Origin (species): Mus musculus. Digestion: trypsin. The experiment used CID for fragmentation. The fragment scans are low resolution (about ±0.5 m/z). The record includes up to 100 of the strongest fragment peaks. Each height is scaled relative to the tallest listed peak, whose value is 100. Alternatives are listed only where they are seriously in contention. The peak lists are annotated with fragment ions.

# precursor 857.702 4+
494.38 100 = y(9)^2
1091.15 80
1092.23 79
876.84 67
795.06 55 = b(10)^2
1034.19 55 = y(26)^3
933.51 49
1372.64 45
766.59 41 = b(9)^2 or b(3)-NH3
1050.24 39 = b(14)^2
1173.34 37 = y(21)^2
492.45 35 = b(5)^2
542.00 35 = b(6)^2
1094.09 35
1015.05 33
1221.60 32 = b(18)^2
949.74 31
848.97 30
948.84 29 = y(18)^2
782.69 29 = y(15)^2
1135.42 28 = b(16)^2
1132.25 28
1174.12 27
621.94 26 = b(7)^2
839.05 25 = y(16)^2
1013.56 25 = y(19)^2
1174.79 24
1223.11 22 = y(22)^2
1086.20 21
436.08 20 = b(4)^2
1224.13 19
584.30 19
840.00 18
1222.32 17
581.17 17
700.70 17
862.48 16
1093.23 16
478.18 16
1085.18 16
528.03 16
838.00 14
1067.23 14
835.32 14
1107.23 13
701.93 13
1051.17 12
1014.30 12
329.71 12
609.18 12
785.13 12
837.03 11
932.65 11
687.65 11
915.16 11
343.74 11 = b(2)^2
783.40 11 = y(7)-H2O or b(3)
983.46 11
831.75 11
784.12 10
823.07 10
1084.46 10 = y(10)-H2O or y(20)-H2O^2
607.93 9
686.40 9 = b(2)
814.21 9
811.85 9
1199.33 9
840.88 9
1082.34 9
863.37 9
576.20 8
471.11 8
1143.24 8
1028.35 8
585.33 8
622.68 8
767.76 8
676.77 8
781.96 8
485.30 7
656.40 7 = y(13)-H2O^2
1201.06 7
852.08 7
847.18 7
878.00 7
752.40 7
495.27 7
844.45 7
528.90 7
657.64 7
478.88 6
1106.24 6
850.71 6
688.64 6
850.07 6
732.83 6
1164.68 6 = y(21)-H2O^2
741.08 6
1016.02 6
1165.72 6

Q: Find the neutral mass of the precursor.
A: The expression (m/z − 1.00728) × 4 evaluates to 3426.779 Da.

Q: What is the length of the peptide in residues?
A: It has 27 residues.

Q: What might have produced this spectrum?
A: (tmt)-VK(tmt)PSLVC(cam)C(cam)EGYIYAIGGDSVGGELNRR
Assignment confidence: 99%

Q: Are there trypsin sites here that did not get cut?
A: 1 skipped, after R26.